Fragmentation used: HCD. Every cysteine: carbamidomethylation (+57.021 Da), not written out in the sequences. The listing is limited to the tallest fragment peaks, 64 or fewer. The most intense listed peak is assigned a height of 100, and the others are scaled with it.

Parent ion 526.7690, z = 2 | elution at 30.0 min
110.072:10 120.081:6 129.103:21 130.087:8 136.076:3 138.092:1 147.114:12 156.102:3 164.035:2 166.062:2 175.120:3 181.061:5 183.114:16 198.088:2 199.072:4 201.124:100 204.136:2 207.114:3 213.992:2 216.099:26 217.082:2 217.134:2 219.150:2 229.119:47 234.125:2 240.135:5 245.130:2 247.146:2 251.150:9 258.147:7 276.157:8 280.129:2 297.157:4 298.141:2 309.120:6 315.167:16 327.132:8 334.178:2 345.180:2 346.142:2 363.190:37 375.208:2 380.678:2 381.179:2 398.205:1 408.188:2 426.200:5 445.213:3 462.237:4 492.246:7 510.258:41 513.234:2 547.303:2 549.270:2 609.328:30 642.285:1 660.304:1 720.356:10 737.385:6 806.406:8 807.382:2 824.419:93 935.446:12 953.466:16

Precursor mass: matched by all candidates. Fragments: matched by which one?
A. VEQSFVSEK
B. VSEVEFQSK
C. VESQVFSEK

(C)
Matching b and y ions: 7 for A, 3 for B and 9 for C.

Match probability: 99%
Ions assigned:
- 120.081: F immonium
- 129.103: y1-H2O
- 130.087: y1-NH3
- 147.114: y1
- 198.088: SQ-H2O internal
- 199.072: ES-H2O internal
- 201.124: a2
- 216.099: SQ internal
- 217.082: ES internal
- 219.150: VF-CO internal
- 229.119: b2
- 247.146: VF internal
- 258.147: y2-H2O
- 276.157: y2
- 297.157: SQV-H2O internal
- 298.141: b3-H2O
- 315.167: SQV internal
- 334.178: VFS internal
- 345.180: y3-H2O
- 363.190: y3
- 375.208: QVF internal
- 426.200: b4-H2O
- 462.237: SQVF internal
- 492.246: y4-H2O
- 510.258: y4
- 609.328: y5
- 720.356: y6-NH3
- 737.385: y6
- 806.406: y7-H2O
- 824.419: y7
- 935.446: y8-H2O
- 953.466: y8